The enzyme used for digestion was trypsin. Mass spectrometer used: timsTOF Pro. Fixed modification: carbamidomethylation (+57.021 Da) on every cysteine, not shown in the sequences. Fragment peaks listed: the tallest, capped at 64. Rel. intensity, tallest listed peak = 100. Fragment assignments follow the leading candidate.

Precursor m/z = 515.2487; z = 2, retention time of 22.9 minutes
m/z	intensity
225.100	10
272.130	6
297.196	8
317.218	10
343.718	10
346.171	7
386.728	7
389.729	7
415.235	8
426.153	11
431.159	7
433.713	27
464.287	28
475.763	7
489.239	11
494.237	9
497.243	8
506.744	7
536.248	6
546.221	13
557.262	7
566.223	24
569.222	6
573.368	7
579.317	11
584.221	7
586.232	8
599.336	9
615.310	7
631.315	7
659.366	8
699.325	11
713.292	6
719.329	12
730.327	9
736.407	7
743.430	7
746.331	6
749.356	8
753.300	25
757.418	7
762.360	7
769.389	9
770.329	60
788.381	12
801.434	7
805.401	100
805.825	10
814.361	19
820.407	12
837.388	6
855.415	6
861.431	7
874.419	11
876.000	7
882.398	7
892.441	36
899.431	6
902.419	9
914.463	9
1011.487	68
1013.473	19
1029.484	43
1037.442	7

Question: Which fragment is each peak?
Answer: y3 (317.218) | y4 (464.287) | y5 (579.317) | y7 (805.401) | y8 (892.441) | b2 (225.100) | b5 (566.223) | b6 (713.292) | y6-NH3 2+ (346.171) | y7-NH3 (788.381) | y8-H2O (874.419) | prec-NH3 2+ (506.744) | int. PEDFG (546.221)

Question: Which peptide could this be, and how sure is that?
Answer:
- HSPEDFGIK, 0.99

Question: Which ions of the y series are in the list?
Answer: y3, y4, y5, y7 and y8.

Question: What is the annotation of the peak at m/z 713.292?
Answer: The annotation at m/z 713.292 is b6, which stands for the first 6 residues (HSPEDF), charge 1+.